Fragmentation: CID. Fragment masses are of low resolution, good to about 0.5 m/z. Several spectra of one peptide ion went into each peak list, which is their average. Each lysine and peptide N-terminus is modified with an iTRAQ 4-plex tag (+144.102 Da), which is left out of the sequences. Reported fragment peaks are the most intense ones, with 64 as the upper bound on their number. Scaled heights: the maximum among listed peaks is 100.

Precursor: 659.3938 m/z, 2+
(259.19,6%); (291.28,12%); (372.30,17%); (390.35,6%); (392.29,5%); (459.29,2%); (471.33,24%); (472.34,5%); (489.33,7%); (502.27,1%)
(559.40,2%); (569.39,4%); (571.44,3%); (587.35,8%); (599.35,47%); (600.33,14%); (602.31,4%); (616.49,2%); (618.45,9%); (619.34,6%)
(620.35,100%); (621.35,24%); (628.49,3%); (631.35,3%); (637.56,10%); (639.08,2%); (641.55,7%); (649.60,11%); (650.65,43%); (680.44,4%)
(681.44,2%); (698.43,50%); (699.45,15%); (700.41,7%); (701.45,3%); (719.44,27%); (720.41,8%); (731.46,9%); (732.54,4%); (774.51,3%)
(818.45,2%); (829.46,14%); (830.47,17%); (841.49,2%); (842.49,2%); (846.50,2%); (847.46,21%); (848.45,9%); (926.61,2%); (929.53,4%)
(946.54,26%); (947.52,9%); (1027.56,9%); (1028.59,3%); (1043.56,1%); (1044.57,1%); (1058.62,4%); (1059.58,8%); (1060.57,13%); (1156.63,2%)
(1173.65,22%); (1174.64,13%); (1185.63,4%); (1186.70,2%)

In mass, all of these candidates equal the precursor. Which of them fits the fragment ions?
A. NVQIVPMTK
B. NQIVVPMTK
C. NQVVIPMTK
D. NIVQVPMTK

Answer: D
b and y ions matched in the spectrum: 10 for A, 11 for B, 8 for C and 14 for D.

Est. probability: 0.99
Explained peaks: 259.19 [b1] | 291.28 [y1] | 372.30 [b2] | 392.29 [y2] | 471.33 [b3] | 472.34 [b3 13C] | 571.44 [a4] | 599.35 [b4] | 600.33 [b4 13C] | 602.31 [y4-H2O] | 620.35 [y4] | 621.35 [y4 13C] | 650.65 [parent-H2O++] | 680.44 [b5-H2O] | 698.43 [b5] | 699.45 [b5 13C] | 719.44 [y5] | 720.41 [y5 13C] | 829.46 [y6-H2O] | 830.47 [y6-NH3] | 847.46 [y6] | 848.45 [y6 13C] | 926.61 [b7] | 929.53 [y7-NH3] | 946.54 [y7] | 947.52 [y7 13C] | 1027.56 [b8] | 1028.59 [b8 13C] | 1059.58 [y8]